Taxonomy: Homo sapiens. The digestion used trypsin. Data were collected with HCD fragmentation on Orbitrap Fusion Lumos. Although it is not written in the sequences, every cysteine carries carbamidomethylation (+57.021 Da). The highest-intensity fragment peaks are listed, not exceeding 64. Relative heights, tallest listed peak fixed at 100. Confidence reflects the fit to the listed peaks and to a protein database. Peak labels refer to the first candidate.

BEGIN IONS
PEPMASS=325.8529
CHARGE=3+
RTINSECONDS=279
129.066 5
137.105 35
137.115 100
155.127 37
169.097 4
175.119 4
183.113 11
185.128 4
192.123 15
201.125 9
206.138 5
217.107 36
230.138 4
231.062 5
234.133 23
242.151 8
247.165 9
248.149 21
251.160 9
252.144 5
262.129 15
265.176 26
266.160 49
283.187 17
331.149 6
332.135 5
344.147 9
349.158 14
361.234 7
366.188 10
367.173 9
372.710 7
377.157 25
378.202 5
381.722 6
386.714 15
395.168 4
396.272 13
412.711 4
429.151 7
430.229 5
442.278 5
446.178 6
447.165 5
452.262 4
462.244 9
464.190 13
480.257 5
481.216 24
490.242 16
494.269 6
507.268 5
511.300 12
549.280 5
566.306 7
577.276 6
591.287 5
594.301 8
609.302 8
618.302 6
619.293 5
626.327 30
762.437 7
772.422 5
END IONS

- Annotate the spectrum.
  m/z 155.127: y_1
m/z 265.176: y_2-H2O
m/z 266.160: y_2-NH3
m/z 283.187: y_2
m/z 344.147: int(DDI)
m/z 366.188: int(NK(+8)D)
m/z 367.173: int(K(+8)DD)
m/z 381.722: y_6²⁺
m/z 396.272: y_3
m/z 430.229: y_7-NH3²⁺
m/z 480.257: int(K(+8)DDI)
m/z 481.216: int(NK(+8)DD)
m/z 494.269: y_4-NH3
m/z 511.300: y_4
m/z 609.302: y_5-NH3
m/z 626.327: y_5
m/z 762.437: y_6

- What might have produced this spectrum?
  VNK(+8)DDIQK(+8)
Confidence in the match: 99%

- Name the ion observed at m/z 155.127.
  What appears at m/z 155.127 is y_1, namely the last residue (K), charge 1+.

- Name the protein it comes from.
  Myosin-10 (MYH10, P35580), residues 71 to 78; it is shared, with other genes numbering 1.

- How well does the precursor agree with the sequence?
  The expected m/z is 325.8529, making the error +0.1 ppm.

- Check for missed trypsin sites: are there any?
  No site was missed.